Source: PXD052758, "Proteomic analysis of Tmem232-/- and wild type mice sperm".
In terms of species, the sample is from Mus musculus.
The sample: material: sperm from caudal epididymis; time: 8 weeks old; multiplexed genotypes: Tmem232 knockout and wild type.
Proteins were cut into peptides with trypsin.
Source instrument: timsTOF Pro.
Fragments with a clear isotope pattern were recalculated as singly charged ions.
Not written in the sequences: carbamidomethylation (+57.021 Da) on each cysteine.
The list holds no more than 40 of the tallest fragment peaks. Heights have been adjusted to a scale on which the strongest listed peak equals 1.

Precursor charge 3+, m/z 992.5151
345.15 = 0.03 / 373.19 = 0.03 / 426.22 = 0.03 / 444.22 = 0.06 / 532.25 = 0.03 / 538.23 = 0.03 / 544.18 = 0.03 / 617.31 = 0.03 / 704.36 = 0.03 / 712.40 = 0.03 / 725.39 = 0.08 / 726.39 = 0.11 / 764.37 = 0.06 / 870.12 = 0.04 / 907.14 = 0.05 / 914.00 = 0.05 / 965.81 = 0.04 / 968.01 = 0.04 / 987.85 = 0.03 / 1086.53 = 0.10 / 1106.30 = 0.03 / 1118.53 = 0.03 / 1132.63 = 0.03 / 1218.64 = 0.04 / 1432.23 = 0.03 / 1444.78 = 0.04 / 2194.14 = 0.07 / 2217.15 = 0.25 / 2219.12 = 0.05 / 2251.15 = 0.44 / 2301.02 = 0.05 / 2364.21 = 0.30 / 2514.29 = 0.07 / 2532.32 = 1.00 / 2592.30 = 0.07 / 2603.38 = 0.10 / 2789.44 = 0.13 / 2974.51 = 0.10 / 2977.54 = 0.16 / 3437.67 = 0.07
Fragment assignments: {"y25": 2532.32, "y22": 2251.15, "y23": 2364.21, "y27": 2789.44, "y26": 2603.38, "b7": 725.39, "y25-H2O": 2514.29, "y21": 2194.14, "b4": 444.22, "b4-H2O": 426.22, "b3": 373.19, "internal SWA": 345.15}
Call: VSWAPALGPDSALGYHVQLGPLQGGSLER
Reliability: 0.60
Other candidates: something unlisted, 0.40